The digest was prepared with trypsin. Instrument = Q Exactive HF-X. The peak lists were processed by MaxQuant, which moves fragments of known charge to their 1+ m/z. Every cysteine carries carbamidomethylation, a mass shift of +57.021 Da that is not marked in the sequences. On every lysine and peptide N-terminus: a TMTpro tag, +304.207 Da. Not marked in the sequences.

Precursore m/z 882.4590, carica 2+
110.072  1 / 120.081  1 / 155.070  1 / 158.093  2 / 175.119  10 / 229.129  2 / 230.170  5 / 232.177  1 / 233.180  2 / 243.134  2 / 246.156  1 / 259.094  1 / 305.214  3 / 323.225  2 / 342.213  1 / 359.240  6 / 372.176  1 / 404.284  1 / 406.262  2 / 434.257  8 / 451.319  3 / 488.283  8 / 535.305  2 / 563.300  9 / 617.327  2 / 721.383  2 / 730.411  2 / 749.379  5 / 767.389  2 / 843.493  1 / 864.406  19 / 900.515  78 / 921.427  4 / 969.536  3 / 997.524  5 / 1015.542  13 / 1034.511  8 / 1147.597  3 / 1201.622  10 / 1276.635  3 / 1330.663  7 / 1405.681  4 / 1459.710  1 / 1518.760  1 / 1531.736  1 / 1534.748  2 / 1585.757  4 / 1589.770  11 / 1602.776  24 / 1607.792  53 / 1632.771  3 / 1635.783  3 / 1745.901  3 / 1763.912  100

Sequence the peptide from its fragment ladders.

Precursor (2+) at m/z 882.4590: neutral mass 1762.903 Da.

We read the y series from the C-terminus, starting from water plus a proton (19.018):
y1 175.119: +156.101 = R
y2 246.156: +71.037 = A
y3 359.240: +113.084 = L/I
y4 488.283: +129.043 = E
y5 617.327: +129.044 = E
y6 730.411: +113.084 = L/I
y7 843.493: +113.082 = L/I
y8 900.515: +57.022 = G
y9 1015.542: +115.027 = possibly D
y10 1201.622: +186.080 = W
y11 1330.663: +129.041 = E
The gap from the last y ion to the whole peptide (MH+) is 433.25, which corresponds to E with the terminal +304.21

b series, N-terminal end first, starting from the mass of a proton (1.007):
b1 434.257: +433.250 = E with the terminal +304.21
b2 563.300: +129.043 = E
b3 749.379: +186.079 = W
b4 864.406: +115.027 = possibly D
b5 921.427: +57.021 = G
b6 1034.511: +113.084 = L/I
b7 1147.597: +113.086 = L/I
b8 1276.635: +129.038 = E
b9 1405.681: +129.046 = E
b10 1518.760: +113.079 = L/I
The whole peptide (MH+ - H2O) lies 227.14 above the last b ion, matching possibly A + R, or L/I + N, or Q + V

So far the sequence reads EEW[gap 115.027]GLLEELAR, with masses in place of the unread parts. I and L are not distinguished.

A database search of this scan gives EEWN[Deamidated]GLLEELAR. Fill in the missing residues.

115.027 = N[Deamidated] (calculated 115.027)
Whole peptide: calculated 1762.906 Da, measured 1762.903.

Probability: 0.99
Peak labels:
- y1-17, 158.093
- y1, 175.119
- y2-17, 229.129
- internal-LE, 243.134
- y2, 246.156
- internal-EE, 259.094
- whole tag, 305.214
- y3-17, 342.213
- y3, 359.240
- internal-LEE, 372.176
- a1, 406.262
- b1, 434.257
- y4, 488.283
- a2, 535.305
- b2, 563.300
- y5, 617.327
- a3, 721.383
- y6, 730.411
- b3, 749.379
- y7, 843.493
- b4, 864.406
- y8, 900.515
- b5, 921.427
- y9-18, 997.524
- y9, 1015.542
- b6, 1034.511
- b7, 1147.597
- y10, 1201.622
- b8, 1276.635
- y11, 1330.663
- b9, 1405.681
- b10, 1518.760
- parent, 1763.912